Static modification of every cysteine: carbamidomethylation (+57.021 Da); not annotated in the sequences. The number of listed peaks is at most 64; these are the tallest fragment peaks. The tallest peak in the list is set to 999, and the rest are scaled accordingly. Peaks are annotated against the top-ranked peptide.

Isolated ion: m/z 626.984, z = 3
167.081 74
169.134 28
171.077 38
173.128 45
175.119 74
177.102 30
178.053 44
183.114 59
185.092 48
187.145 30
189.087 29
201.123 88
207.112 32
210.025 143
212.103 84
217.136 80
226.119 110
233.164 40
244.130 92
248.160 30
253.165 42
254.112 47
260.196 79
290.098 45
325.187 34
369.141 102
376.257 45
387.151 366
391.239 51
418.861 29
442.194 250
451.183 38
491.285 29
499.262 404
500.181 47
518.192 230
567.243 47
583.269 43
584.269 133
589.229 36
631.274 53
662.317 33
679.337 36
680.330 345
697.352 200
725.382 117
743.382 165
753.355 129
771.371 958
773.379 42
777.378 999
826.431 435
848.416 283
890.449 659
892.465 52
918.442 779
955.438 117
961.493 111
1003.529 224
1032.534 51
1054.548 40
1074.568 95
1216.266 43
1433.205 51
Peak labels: y2 260.196, y3 391.239, y6 680.330, y7 777.378, y8 848.416, y9 961.493, b5 499.262, b8 771.371, b9 918.442, y6-H2O 662.317, b2-NH3 253.165, b8-H2O 753.355, a8 743.382, a9 890.449, int PS-H2O 167.081, int PS 185.092, int SSD 290.098, int PSSD 387.151, int PSSDM 518.192, int PSSDMI 631.274
Shortlist:
1) LRGGDQSGFLAPSSDMIK | probable
PTMs: none | Elemental formula: C80H131N23O27S | Theoretical neutral mass: 1877.9305 Da | Explained intensity: 63% | Bond coverage: 8 of 17

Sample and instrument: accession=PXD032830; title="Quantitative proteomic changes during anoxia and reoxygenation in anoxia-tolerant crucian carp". Conditions of this sample: organism: Carassius carassius. The protease here was trypsin. Measurements were performed with Q Exactive as the instrument.